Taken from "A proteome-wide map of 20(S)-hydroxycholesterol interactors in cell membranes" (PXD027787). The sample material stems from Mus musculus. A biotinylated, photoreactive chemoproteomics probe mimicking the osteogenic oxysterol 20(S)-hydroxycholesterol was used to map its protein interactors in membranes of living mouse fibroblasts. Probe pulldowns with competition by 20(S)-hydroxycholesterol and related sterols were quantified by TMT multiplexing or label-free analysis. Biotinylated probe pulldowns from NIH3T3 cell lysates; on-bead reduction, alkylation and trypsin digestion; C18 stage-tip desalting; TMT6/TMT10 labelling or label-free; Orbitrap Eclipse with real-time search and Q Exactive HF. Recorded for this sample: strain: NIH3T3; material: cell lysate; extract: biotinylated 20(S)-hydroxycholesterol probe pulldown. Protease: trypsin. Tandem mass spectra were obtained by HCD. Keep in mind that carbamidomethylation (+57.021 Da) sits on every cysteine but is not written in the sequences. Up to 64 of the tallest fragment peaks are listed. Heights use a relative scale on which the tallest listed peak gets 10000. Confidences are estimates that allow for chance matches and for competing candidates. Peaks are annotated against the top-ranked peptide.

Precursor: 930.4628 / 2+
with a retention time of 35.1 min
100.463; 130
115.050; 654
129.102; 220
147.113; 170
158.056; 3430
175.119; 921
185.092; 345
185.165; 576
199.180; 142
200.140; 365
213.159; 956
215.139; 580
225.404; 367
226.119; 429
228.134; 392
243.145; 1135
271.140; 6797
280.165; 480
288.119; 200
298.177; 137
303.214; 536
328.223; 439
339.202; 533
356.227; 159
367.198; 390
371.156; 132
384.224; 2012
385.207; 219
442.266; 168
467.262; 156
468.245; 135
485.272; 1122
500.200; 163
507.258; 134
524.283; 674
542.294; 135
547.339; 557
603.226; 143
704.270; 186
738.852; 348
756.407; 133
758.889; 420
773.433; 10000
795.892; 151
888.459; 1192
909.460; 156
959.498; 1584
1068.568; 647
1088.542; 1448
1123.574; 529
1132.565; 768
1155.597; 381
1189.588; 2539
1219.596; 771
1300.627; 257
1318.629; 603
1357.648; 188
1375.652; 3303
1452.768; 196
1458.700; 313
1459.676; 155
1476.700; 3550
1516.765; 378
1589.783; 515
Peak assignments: y1 +R = 175.119; y2 +K = 303.214; y4 +MI = 547.339; y6 +PE = 773.433; y7 +D = 888.459; y8 +A = 959.498; y9 +E = 1088.542; y10 +T = 1189.588; y11 +E = 1318.629; y12 +G = 1375.652; y13 +T = 1476.700; y13^2 = 738.852; y14 +L = 1589.783; b1 +(carb)-N = 158.056; b2 +L = 271.140; b3 +L = 384.224; b4 +T = 485.272; b5 +G = 542.294; y6-NH3 = 756.407; y11-H2O = 1300.627; y12-H2O = 1357.648; y13-H2O = 1458.700; y13-NH3 = 1459.676; b3-NH3 = 367.198; b4-H2O = 467.262; b4-NH3 = 468.245; b5-H2O = 524.283; a2 = 243.145; a3 = 356.227; int LT = 215.139; int TGE = 288.119; int LLT = 328.223
Proposed peptides:
  (carb)-NLLTGETEADPEMIKR, probability 0.90
Error: +0.8 ppm | Bond coverage: 13 of 15 | Protein's organism: Mus musculus | Precursor neutral mass: 1858.911 Da